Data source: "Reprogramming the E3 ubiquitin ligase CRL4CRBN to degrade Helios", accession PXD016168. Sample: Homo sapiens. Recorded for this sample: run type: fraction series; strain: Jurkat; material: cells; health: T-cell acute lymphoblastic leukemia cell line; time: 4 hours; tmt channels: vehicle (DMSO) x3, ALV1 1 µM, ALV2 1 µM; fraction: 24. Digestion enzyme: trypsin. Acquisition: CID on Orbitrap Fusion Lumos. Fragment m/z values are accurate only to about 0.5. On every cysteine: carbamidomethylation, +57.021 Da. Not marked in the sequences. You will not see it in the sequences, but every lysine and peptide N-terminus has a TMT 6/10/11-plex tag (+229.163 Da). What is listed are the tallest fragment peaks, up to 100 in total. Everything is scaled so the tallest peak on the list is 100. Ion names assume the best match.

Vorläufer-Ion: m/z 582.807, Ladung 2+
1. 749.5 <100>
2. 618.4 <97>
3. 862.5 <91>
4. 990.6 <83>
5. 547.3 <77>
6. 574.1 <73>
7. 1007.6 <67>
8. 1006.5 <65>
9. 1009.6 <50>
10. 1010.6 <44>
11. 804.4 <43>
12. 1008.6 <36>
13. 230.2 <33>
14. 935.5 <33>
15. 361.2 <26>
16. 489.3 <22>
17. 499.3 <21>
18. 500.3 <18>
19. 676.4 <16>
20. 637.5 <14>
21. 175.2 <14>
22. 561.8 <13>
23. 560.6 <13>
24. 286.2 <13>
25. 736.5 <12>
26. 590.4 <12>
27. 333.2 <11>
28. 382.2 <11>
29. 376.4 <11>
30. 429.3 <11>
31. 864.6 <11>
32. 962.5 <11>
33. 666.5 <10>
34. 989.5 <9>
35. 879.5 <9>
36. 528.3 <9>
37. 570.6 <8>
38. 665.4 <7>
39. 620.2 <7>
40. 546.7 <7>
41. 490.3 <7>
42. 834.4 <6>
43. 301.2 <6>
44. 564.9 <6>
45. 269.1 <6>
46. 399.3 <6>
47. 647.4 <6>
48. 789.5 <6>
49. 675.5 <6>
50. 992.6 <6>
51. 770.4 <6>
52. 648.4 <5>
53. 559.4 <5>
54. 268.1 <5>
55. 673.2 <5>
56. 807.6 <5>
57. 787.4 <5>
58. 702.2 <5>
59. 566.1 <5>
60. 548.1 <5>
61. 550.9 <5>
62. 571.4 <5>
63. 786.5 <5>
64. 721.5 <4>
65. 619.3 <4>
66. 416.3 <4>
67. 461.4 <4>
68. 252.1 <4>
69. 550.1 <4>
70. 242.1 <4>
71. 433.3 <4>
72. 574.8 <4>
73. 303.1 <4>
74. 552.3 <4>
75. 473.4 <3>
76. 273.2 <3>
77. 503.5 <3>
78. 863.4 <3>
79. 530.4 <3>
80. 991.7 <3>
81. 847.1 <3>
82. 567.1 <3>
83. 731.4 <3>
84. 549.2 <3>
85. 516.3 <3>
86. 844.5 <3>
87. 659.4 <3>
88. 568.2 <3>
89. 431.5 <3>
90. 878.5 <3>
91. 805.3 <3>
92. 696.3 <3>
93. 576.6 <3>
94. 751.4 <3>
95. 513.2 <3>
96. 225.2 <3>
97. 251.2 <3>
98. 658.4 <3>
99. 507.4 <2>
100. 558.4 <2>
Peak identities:
ion	m/z
y1 +R	175.2
y2 +Q	303.1
y3 +L	416.3
y4 +M	547.3
y5 +E	676.4
y6 +Q	804.4
b1 +M	361.2
b2 +Q	489.3
b3 +E	618.4
b4 +M	749.5
b5 +L	862.5
b6 +Q	990.6
y2-NH3	286.2
y3-NH3	399.3
y4-NH3	530.4
y5-H2O	658.4
y5-NH3	659.4
y6-H2O	786.5
y6-NH3	787.4
b4-H2O	731.4
b5-H2O	844.5
a1	333.2
a2	461.4
a3	590.4
a6	962.5
precursor-H2O^2	574.1
b2 iso1	490.3
y4 iso1	548.1
b3 iso1	619.3
y6 iso1	805.3
b5 iso1	863.4
b6 iso1	991.7
Suggested sequence: MQEMLQR
Estimated confidence: 99%
Modifications: only the fixed ones | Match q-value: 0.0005 | Precursor neutral mass: 1163.599 Da | Order not shown by the fragments: none